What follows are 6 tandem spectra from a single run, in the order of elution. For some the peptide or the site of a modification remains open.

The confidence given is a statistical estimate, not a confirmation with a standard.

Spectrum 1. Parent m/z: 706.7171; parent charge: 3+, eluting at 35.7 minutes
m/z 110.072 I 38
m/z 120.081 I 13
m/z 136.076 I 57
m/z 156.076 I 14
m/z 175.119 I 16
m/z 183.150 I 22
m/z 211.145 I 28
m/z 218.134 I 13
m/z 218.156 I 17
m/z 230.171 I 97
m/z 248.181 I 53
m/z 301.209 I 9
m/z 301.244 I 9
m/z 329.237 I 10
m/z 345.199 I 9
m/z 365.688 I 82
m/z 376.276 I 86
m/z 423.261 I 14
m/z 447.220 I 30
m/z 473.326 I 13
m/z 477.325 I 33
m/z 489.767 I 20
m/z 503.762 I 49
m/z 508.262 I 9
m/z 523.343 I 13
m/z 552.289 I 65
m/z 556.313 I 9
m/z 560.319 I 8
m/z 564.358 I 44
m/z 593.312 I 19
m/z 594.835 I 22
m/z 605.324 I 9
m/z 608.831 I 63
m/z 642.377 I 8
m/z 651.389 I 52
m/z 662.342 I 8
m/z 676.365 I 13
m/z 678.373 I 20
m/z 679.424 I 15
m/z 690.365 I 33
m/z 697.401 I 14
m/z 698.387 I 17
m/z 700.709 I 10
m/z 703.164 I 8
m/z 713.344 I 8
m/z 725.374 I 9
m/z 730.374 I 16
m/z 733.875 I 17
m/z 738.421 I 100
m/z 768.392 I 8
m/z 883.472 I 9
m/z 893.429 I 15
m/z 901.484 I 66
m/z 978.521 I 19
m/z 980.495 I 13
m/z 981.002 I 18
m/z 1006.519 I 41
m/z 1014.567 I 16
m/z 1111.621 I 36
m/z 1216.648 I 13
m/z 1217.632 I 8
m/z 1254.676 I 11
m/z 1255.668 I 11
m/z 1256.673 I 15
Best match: [+229.1629]-DRNDYLPLYSSSTK[+229.1629] picked at isotope +1
Est. probability: 0.99
What each peak is:
* 136.076 = Imm-Y
* 183.150 = LP-CO internal
* 211.145 = LP internal
* 230.171 = intact tag
* 345.199 = b1
* 365.688 = b4 2+
* 376.276 = y1
* 447.220 = b5 2+
* 477.325 = y2
* 503.762 = b6 2+
* 552.289 = b7 2+
* 556.313 = y8 2+
* 564.358 = y3
* 608.831 = b8 2+
* 651.389 = y4
* 690.365 = b9 2+
* 700.709 = prec-NH3 3+
* 713.344 = b4-NH3
* 730.374 = b4
* 733.875 = b10 2+
* 738.421 = y5
* 768.392 = b11-H2O 2+
* 883.472 = y6-H2O
* 893.429 = b5
* 901.484 = y6
* 978.521 = a6
* 1006.519 = b6
* 1014.567 = y7
* 1111.621 = y8
* 1216.648 = b8

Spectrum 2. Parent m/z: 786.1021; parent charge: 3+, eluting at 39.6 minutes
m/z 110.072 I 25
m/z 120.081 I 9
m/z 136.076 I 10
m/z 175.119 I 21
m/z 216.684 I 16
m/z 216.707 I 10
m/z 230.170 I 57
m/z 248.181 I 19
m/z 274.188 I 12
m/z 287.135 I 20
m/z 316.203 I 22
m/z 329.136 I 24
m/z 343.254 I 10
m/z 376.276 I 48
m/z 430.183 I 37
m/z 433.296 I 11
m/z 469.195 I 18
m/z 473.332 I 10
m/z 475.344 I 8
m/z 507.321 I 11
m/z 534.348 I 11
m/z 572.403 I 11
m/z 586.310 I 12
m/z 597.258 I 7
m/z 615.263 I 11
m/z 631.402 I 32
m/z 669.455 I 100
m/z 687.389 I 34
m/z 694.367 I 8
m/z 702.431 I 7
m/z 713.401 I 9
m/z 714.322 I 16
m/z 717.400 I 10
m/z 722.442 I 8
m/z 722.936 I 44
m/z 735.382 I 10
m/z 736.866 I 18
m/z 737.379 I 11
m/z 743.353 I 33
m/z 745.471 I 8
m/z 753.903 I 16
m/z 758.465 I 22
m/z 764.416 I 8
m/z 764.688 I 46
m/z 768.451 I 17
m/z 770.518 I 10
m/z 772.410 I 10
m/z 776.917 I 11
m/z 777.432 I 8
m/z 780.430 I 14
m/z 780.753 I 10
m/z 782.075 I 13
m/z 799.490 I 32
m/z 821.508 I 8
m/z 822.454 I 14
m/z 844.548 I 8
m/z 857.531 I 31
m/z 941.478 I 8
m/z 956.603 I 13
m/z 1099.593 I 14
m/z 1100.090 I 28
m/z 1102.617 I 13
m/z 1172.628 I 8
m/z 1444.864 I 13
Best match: no peptide assigned

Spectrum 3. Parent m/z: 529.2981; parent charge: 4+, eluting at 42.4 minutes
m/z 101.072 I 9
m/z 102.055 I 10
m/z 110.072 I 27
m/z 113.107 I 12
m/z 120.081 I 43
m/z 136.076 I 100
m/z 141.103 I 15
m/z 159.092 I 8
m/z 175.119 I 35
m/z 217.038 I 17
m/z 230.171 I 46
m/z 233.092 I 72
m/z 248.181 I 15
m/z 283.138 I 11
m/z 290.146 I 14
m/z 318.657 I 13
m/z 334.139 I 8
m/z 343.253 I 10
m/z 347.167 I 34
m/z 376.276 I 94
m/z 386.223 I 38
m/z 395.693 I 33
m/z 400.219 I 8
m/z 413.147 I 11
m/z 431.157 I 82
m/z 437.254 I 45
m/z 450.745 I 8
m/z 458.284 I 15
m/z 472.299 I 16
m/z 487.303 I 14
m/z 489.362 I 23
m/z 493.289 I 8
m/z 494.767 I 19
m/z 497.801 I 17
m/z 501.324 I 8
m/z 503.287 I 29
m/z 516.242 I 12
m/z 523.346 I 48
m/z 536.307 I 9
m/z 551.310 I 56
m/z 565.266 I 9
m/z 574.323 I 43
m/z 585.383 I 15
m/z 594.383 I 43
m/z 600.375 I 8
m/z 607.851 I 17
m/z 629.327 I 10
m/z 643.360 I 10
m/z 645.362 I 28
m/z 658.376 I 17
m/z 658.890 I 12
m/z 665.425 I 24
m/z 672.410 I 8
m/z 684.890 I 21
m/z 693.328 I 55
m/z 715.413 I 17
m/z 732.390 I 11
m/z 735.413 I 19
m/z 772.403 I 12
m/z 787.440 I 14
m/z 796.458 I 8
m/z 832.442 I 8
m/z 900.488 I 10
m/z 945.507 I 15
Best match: [+229.1629]-LC[+57.0215]AAT[-18.0106]ATILDK[+229.1629]PEDR
Est. probability: 0.55
Other possibilities: [+229.1629]-LC[+57.0215]AATAT[-18.0106]ILDK[+229.1629]PEDR (0.20); none of these (0.25)
Too few site-determining ions to place the modification firmly.
What each peak is under the best match:
* 102.055 = Imm-E
* 175.119 = y1
* 230.171 = intact tag
* 290.146 = y2
* 343.253 = b1
* 437.254 = y5 2+
* 494.767 = y6 2+
* 503.287 = b2
* 516.242 = y4
* 551.310 = y7 2+
* 574.323 = b3
* 607.851 = y8 2+
* 645.362 = b4
* 658.376 = y9 2+
* 684.890 = y10-H2O 2+
* 735.413 = y11 2+
* 900.488 = b7

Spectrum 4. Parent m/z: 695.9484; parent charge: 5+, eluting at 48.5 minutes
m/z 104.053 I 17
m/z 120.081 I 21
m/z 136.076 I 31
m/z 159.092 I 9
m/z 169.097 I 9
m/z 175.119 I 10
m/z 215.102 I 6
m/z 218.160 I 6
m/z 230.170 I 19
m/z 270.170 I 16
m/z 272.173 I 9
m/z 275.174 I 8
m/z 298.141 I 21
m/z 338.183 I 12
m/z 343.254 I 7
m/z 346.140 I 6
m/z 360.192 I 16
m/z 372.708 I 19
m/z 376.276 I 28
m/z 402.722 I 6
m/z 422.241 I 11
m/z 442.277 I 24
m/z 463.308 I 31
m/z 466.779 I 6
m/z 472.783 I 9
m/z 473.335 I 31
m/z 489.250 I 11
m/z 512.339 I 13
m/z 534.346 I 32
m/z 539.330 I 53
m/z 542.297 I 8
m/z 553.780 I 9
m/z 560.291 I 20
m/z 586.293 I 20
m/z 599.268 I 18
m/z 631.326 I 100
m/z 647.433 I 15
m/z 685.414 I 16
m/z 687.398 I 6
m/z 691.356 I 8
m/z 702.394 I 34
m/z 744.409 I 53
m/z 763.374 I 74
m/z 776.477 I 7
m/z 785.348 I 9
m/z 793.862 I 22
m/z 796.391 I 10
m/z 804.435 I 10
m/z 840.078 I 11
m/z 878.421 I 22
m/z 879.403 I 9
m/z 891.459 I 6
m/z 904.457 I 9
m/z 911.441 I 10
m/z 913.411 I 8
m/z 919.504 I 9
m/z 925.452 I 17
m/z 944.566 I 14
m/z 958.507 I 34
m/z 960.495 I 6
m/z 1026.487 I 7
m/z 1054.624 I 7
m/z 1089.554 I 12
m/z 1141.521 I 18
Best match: [+229.1629]-SGDAAIVDMVPGK[+229.1629]PMC[+57.0215]VESFSDYPPLGR plus a sodium ion in place of a proton (+21.982 Da), site not determined
Est. probability: 0.40
Other possibilities: none of these (0.60)
What each peak is:
* 104.053 = Imm-M
* 120.081 = Imm-F
* 136.076 = Imm-Y
* 175.119 = y1
* 215.102 = VD internal
* 230.170 = intact tag
* 270.170 = y5 2+
* 442.277 = y4
* 489.250 = b3
* 512.339 = PGK[+229.1629] internal
* 539.330 = y5
* 560.291 = b4
* 631.326 = b5
* 702.394 = y6
* 744.409 = b6
* 763.374 = y18 3+
* 796.391 = y19 3+
* 840.078 = y20 3+
* 878.421 = y21 3+
* 904.457 = y8
* 911.441 = y22 3+
* 958.507 = b8
* 1089.554 = b9

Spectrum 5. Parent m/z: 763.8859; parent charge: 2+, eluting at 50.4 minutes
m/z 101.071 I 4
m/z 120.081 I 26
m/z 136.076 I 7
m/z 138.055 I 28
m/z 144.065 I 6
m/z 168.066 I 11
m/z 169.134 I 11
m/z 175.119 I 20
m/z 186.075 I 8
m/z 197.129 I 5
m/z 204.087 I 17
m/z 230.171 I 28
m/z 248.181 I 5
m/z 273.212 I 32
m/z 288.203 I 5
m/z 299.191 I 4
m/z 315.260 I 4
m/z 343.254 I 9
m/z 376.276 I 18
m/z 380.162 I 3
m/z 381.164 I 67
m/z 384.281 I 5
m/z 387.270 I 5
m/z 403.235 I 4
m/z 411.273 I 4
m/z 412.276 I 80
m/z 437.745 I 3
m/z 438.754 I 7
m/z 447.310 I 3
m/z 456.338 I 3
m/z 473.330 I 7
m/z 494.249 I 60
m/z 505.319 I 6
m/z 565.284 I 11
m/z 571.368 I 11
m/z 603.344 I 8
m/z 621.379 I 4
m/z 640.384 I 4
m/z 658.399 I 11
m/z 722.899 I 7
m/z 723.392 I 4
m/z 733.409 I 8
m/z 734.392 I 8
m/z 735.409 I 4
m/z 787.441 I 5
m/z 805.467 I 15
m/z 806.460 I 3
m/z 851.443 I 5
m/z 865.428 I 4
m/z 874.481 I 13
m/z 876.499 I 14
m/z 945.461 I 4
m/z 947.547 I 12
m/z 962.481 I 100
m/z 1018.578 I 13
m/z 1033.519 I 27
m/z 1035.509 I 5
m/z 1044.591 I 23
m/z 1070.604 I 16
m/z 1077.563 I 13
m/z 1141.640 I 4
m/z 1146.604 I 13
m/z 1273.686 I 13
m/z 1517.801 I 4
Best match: [+229.1629]-C[+47.9847]LAPMMSEVIR
Est. probability: 0.90
What each peak is:
* 175.119 = y1
* 230.171 = intact tag
* 288.203 = y2
* 381.164 = b1
* 387.270 = y3
* 494.249 = b2
* 565.284 = b3
* 603.344 = y5
* 734.392 = y6
* 865.428 = y7
* 945.461 = y8-NH3
* 962.481 = y8
* 1033.519 = y9
* 1146.604 = y10

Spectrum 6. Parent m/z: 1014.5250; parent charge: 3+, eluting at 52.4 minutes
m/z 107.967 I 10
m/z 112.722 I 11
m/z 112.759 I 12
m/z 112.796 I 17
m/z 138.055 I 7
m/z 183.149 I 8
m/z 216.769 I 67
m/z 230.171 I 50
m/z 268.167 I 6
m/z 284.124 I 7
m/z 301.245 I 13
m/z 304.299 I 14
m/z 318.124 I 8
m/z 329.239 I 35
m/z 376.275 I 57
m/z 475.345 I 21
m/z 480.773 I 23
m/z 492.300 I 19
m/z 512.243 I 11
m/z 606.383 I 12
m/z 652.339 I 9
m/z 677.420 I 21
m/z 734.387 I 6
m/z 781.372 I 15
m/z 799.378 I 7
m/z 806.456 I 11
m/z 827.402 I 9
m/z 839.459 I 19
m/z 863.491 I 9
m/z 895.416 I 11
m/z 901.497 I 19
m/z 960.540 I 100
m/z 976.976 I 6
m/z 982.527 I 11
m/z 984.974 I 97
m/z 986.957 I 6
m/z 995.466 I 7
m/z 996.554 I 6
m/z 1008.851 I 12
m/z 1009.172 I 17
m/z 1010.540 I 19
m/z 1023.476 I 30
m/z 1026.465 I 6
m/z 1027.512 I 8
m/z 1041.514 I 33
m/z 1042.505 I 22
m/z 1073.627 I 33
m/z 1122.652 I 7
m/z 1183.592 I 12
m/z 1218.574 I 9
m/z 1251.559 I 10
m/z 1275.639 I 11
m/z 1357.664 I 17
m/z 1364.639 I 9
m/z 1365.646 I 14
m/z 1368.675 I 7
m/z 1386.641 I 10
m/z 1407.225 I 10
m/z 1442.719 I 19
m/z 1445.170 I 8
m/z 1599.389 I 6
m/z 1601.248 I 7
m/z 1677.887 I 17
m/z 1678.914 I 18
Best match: [+229.1629]-VYC[+57.0215]ENQPMLPIGLSDIPGEAMVK[+229.1629] with a sodium ion in place of a proton (+21.982 Da); the site is not settled
Est. probability: 0.90
What each peak is:
* 230.171 = intact tag
* 268.167 = PIG internal
* 284.124 = PGE internal
* 301.245 = a1
* 329.239 = b1
* 376.275 = y1
* 475.345 = y2
* 480.773 = y7 2+
* 492.300 = b2
* 606.383 = y3
* 652.339 = b3
* 677.420 = y4
* 734.387 = y12 2+
* 781.372 = b4
* 806.456 = y5
* 839.459 = y14 2+
* 863.491 = y6
* 895.416 = b5
* 960.540 = y7
* 1008.851 = prec-NH3 3+
* 1023.476 = b6
* 1073.627 = y8
* 1251.559 = b8
* 1275.639 = y21 2+
* 1364.639 = b9
* 1365.646 = b9 M+1
* 1677.887 = y14

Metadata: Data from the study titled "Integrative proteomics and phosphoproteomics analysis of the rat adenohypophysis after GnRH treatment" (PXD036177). Derived from Rattus norvegicus. The study asks how gonadotropin-releasing hormone (GnRH) stimulation changes protein abundance and protein phosphorylation in the rat adenohypophysis, in relation to FSH synthesis and secretion. Male rats received a GnRH analog (gonadorelin) or served as negative controls, three pooled replicates per group. Samples were TMT-labelled, combined, fractionated by high-pH HPLC and analysed for the proteome and an IMAC-enriched phosphoproteome. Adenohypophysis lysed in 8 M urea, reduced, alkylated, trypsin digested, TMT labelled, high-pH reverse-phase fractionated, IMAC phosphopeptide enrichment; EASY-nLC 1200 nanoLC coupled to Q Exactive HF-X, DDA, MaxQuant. Conditions of this sample: material: adenohypophysis; multiplexed conditions: negative control and GnRH (gonadorelin) treated. Protease for the digest: trypsin. Ions fragmented via HCD.